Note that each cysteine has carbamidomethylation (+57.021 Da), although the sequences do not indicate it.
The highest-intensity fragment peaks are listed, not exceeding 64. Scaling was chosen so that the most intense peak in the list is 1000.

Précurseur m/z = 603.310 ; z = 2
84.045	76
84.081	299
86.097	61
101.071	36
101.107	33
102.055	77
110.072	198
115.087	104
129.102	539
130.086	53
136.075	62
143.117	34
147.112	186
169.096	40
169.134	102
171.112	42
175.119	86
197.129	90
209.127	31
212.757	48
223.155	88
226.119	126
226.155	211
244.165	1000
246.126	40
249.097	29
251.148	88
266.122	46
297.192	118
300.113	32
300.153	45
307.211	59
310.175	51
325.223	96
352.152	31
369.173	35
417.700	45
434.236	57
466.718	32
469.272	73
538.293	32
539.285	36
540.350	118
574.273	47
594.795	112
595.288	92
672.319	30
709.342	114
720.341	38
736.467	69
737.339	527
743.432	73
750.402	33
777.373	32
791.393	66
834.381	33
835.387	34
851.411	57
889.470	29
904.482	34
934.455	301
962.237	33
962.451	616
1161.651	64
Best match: CRVTGYPQPK
Estimated confidence: 99%
Competing matches: n/a
Backbone bonds with an ion: 6 of 9; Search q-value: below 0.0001; Observed mass: 1204.605 Da
Assigned peaks:
244.165	y2
962.451	b8
129.102	y1-H2O
737.339	b6
934.455	a8
84.081	K-NH3 immonium
226.155	y2-H2O
147.112	y1
226.119	int(PQ)
709.342	a6
594.795	precursor-NH3²⁺
84.045	Q-NH3 immonium
469.272	y4
136.075	Y immonium
130.086	y1-NH3
574.273	b5
417.700	b7²⁺
101.071	Q immonium
369.173	b6²⁺
835.387	b7 M+1
101.107	K immonium
834.381	b7
300.113	b2-NH3
889.470	y8

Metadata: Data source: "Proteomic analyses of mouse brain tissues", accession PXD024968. The sample analysed here came from Mus musculus. Proteolysis was carried out with trypsin. MS2 spectra: HCD, acquired on Q Exactive HF.